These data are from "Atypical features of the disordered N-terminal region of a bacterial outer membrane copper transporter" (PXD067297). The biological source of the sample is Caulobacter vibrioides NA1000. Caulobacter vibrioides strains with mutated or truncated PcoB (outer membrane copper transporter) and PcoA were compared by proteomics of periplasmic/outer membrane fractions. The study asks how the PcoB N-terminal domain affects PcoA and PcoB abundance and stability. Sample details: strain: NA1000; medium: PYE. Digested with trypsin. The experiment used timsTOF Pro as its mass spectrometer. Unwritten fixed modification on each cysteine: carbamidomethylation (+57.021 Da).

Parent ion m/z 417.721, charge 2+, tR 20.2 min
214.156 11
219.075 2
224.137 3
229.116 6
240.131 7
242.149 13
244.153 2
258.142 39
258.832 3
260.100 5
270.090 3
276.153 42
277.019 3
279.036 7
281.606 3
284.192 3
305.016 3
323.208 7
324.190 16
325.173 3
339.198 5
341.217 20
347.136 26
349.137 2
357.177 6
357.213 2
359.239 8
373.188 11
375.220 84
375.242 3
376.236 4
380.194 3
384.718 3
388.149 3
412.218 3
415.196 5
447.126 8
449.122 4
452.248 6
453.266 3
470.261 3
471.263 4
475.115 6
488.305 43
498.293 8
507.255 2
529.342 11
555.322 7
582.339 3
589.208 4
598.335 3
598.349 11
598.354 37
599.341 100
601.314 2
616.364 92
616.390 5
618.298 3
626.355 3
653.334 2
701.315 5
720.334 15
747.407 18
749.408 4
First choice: SMQIVEK
Match confidence: 0.99
Monoisotopic mass: 833.4317 Da | Explained intensity: 70% | Backbone bonds with an ion: 5 of 6 | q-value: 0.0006 | Measured neutral mass: 833.427 Da
Matched peaks:
internal QI-CO	214.156
b2	219.075
internal VE	229.116
internal QI	242.149
y2-H2O	258.142
y2	276.153
internal QIV	341.217
b3	347.136
y3-H2O	357.213
internal MQI	373.188
y3	375.220
internal QIVE	470.261
y4	488.305
y5-H2O	598.354
y5-NH3	599.341
y5	616.364
y6	747.407